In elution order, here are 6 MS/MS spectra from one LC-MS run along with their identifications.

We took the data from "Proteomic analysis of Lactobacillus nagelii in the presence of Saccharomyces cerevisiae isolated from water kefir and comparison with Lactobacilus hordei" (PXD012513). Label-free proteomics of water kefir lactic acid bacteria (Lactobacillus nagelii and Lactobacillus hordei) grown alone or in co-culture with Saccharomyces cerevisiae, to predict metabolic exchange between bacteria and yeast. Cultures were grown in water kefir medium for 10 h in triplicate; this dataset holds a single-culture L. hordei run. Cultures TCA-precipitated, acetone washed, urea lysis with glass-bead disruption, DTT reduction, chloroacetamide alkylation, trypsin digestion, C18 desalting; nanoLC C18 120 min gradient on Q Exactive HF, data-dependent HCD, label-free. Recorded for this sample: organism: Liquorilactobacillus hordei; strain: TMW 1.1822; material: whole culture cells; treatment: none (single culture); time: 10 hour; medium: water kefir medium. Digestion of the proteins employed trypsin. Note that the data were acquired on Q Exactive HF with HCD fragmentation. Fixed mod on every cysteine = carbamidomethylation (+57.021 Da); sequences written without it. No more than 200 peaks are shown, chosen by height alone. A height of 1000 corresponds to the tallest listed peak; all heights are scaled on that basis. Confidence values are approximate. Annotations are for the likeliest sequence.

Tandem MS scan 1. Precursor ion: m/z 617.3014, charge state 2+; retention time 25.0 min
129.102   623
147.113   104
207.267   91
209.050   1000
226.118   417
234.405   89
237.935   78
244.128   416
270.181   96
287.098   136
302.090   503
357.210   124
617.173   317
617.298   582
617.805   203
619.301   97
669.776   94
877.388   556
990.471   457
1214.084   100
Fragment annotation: y1-H2O 129.102 | y1 147.113 | b2-H2O 226.118 | b2 244.128 | b3 357.210 | precursor++ 617.298 | precursor++ iso1 617.805 | y6 619.301 | y8 877.388 | y9 990.471
Rank 1: DKIEEATNGEK
ID confidence: 90%
Also possible: none
Modifications: none; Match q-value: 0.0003; Protein match: DNA-binding response regulator (BSQ49_10245, A0A3S6QR55); Observed mass: 1232.588 Da

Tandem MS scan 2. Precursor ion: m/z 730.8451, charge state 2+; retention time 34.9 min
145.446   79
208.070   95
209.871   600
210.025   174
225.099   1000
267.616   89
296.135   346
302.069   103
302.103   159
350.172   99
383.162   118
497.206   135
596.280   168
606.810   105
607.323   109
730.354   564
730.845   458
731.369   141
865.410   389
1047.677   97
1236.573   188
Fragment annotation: b2 225.099 | b3 296.135 | b4 383.162 | b5 497.206 | b6 596.280 | precursor++ 730.845 | y8 865.410 | y12 1236.573
Rank 1: SHASNVGIASNM(+15.99)EK
ID confidence: 90%
Also possible: none
Modifications: oxidation on M12; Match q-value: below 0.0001; Protein match: Phosphoglycerate kinase (pgk, A0A3Q8C902); Observed mass: 1459.676 Da

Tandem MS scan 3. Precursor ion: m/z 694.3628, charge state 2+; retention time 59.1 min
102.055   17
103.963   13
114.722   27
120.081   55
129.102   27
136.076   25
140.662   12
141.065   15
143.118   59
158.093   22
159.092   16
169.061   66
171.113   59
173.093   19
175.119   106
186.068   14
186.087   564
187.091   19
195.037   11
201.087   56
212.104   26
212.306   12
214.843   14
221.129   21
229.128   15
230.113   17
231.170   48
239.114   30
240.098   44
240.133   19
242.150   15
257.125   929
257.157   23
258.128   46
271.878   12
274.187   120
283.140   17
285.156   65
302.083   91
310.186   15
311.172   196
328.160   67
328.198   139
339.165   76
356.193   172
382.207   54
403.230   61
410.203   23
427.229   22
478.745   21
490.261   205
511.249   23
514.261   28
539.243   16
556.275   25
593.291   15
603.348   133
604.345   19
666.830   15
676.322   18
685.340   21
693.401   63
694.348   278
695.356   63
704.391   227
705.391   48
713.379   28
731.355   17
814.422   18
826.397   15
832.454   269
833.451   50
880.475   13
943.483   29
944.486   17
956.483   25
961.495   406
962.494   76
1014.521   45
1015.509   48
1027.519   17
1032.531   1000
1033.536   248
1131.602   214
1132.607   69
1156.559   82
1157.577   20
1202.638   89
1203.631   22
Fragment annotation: immonium E 102.055 | int(AV-CO) 143.118 | a2 158.093 | b2-NH3 169.061 | int(AV) 171.113 | int(AE-CO) 173.093 | y1 175.119 | b2 186.087 | b2 iso1 187.091 | int(AE) 201.087 | int(QT-H2O) 212.104 | a3 229.128 | int(QT) 230.113 | b3-H2O 239.114 | b3-NH3 240.098 | int(AVA) 242.150 | b3 257.125 | b3 iso1 258.128 | y2 274.187 | int(NAV) 285.156 | a4 328.198 | b4-NH3 339.165 | b4 356.193 | y3 403.230 | b5-NH3 410.203 | b5 427.229 | y4 490.261 | b6-NH3 539.243 | b6 556.275 | y5 603.348 | y6 704.391 | y6 iso1 705.391 | y7 832.454 | y7 iso1 833.451 | y8-H2O 943.483 | y8-H2O iso1 944.486 | y8 961.495 | y8 iso1 962.494 | y9-H2O 1014.521 | y9-NH3 1015.509 | y9 1032.531 | y9 iso1 1033.536 | y10 1131.602 | y10 iso1 1132.607 | y11 1202.638 | y11 iso1 1203.631
Rank 1: ANAVAEQTLSEVR
ID confidence: 99%
Also possible: none
Modifications: none; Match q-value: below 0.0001; Protein match: Tryptophan--tRNA ligase (trpS, A0A3S6QNF2); Observed mass: 1386.711 Da

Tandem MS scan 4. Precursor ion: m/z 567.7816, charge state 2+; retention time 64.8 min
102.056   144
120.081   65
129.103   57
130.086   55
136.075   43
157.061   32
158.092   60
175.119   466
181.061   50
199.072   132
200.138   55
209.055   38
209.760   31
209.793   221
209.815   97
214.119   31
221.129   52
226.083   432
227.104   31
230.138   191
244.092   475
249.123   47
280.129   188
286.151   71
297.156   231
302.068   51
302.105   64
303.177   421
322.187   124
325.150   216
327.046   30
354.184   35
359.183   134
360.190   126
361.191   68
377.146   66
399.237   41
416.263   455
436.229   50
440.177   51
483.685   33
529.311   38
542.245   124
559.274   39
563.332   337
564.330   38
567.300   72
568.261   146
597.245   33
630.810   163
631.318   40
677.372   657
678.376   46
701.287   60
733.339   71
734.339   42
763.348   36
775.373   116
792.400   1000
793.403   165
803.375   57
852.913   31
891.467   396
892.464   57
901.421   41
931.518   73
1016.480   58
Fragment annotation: a1 102.056 | immonium F 120.081 | y1-NH3 158.092 | y1 175.119 | int(NV) 214.119 | b2-H2O 226.083 | b2 244.092 | y2-NH3 286.151 | y2 303.177 | b3-H2O 325.150 | int(DNF) 377.146 | y3-NH3 399.237 | y3 416.263 | b4-H2O 440.177 | y4 563.332 | y4 iso1 564.330 | y5 677.372 | y5 iso1 678.376 | b6-H2O 701.287 | y6-NH3 775.373 | y6 792.400 | y6 iso1 793.403 | y7 891.467 | y7 iso1 892.464
Rank 1: ENVDNFLQR
ID confidence: 99%
Also possible: none
Modifications: none; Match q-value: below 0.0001; Protein match: Cyclic-di-AMP phosphodiesterase (BSQ49_00060, A0A3Q8CJC5); Observed mass: 1133.549 Da

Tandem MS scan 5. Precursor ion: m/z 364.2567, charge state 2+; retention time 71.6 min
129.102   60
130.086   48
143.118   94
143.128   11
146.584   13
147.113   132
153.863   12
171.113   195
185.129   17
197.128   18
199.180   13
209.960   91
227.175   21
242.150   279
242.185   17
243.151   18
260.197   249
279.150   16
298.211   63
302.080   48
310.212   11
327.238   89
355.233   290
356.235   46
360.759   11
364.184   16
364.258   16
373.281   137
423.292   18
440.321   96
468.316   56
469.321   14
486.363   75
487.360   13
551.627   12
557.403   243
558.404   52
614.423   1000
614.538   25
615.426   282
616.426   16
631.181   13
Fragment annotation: y1-H2O 129.102 | y1-NH3 130.086 | a2 143.118 | y1 147.113 | b2 171.113 | int(AL) 185.129 | int(LL-CO) 199.180 | int(LL) 227.175 | b3 242.150 | y2-H2O 242.185 | b3 iso1 243.151 | y2 260.197 | int(ALL) 298.211 | a4 327.238 | b4 355.233 | b4 iso1 356.235 | precursor++ 364.258 | y3 373.281 | a5 440.321 | b5 468.316 | b5 iso1 469.321 | y4 486.363 | y5 557.403 | y5 iso1 558.404 | y6 614.423 | y6 iso1 615.426 | y6 iso2 616.426
Rank 1: LGALLLK
ID confidence: 99%
Also possible: none
Modifications: none; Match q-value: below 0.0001; Observed mass: 726.499 Da

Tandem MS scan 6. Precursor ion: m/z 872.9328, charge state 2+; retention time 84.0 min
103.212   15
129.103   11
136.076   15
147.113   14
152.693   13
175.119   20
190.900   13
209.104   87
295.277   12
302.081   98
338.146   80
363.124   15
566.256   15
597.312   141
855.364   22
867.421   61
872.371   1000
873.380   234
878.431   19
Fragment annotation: y1-H2O 129.103 | immonium Y 136.076 | y1 147.113 | b2 209.104 | b3 338.146 | b5 566.256 | y7 867.421 | b9 878.431
Rank 1: AHELDAGAIPMLSEYK
ID confidence: 90%
Also possible: none
Modifications: none; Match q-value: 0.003; Protein match: DNA-directed RNA polymerase subunit omega (rpoZ, A0A3Q8CM67); Observed mass: 1743.851 Da